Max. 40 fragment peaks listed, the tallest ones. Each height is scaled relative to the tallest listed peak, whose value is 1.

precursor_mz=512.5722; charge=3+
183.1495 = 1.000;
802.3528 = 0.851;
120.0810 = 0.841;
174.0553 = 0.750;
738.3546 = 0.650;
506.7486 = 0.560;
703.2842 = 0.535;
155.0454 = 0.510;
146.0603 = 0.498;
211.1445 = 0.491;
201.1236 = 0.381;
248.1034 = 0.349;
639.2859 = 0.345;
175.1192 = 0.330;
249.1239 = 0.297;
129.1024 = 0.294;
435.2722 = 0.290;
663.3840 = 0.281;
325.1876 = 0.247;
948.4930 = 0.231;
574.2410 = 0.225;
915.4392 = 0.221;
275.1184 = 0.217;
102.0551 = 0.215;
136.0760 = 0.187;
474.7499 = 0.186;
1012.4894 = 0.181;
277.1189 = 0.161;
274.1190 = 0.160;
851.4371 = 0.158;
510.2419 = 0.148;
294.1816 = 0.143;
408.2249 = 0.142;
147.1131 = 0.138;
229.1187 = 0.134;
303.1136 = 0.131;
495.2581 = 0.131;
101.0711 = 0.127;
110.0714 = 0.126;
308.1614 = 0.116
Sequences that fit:
* GW(kyn)FEPIVEDM(ox)HR: 0.85
PTMs: oxidation to kynurenine on W2 and oxidation on M10 | Monoisotopic mass: 1534.6875 Da | Mass error: +4.8 ppm | Backbone bonds with an ion: 7 of 11 | Protein match: Apolipoprotein E (Apoe, P08226) | Position in protein: 273-284 | Species: Mus musculus | Observed mass: 1534.695 Da | Order not shown by the fragments: G1-W2, F3-E4, D9-H11
Assignments:
183.1495 = 1.000 <?>;
802.3528 = 0.851 <y6>;
120.0810 = 0.841 <Imm-F>;
174.0553 = 0.750 <?>;
738.3546 = 0.650 <y6-CH4SO>;
506.7486 = 0.560 <y8^2>;
703.2842 = 0.535 <y5>;
155.0454 = 0.510 <?>;
146.0603 = 0.498 <?>;
211.1445 = 0.491 <?>;
201.1236 = 0.381 <?>;
248.1034 = 0.349 <b2>;
639.2859 = 0.345 <y5-CH4SO>;
175.1192 = 0.330 <y1>;
249.1239 = 0.297 <?>;
129.1024 = 0.294 <?>;
435.2722 = 0.290 <?>;
663.3840 = 0.281 <?>;
325.1876 = 0.247 <?>;
948.4930 = 0.231 <y8-CH4SO>;
574.2410 = 0.225 <y4>;
915.4392 = 0.221 <y7>;
275.1184 = 0.217 <?>;
102.0551 = 0.215 <Imm-E>;
136.0760 = 0.187 <?>;
474.7499 = 0.186 <y8-CH4SO^2>;
1012.4894 = 0.181 <y8>;
277.1189 = 0.161 <?>;
274.1190 = 0.160 <?>;
851.4371 = 0.158 <y7-CH4SO>;
510.2419 = 0.148 <y4-CH4SO>;
294.1816 = 0.143 <?>;
408.2249 = 0.142 <?>;
147.1131 = 0.138 <?>;
229.1187 = 0.134 <?>;
303.1136 = 0.131 <?>;
495.2581 = 0.131 <?>;
101.0711 = 0.127 <?>;
110.0714 = 0.126 <Imm-H>;
308.1614 = 0.116 <?>

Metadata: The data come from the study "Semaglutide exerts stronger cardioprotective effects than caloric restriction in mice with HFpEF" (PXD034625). Organism of origin: Mus musculus. The peptides result from digestion with trypsin. Method used for fragmentation: HCD.